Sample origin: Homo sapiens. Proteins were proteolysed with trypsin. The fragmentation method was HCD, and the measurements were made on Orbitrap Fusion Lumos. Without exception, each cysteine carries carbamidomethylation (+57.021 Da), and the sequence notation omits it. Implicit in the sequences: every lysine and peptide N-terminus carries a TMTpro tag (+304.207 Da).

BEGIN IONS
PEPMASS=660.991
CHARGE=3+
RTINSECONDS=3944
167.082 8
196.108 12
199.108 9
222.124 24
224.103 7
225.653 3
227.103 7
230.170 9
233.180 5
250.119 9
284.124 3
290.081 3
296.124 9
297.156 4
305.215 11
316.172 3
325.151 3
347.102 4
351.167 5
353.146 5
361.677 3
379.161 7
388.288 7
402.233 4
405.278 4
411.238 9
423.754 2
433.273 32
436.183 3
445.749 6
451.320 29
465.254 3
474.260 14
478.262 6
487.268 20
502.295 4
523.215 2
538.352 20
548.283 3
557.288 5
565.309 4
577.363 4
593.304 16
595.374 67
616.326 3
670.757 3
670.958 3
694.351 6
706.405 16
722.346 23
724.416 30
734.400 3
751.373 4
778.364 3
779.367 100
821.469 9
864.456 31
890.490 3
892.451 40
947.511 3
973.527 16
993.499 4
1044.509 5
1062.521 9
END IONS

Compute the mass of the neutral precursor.
1979.951 Da [(m/z − 1.00728) × 3].

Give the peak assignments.
779.367 -> b4; 595.374 -> y3; 892.451 -> b5; 433.273 -> b1; 864.456 -> a5; 724.416 -> y4; 451.320 -> y1; 722.346 -> b3; 538.352 -> y2; 706.405 -> y4-H2O; 593.304 -> b2; 305.215 -> tag ion; 411.238 -> y5^2; 821.469 -> y5; 199.108 -> int. PE-CO; 1062.521 -> b7-H3PO4; 227.103 -> int. PE; 694.351 -> a3; 445.749 -> y6-H3PO4^2; 402.233 -> y5-H2O^2; 347.102 -> int. CEG; 577.363 -> y3-H2O; 751.373 -> a4; 565.309 -> a2; 993.499 -> b6; 405.278 -> a1; 290.081 -> int. CE; 284.124 -> int. PEG; 890.490 -> y6-H3PO4

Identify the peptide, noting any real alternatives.
QCEGITS(+79.97)PEGSK
ID confidence: firm, 99%

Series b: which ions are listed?
b1, b2, b3, b4, b5 and b6.

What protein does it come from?
Protein phosphatase methylesterase 1 (PPME1, Q9Y570), residues 237 to 248.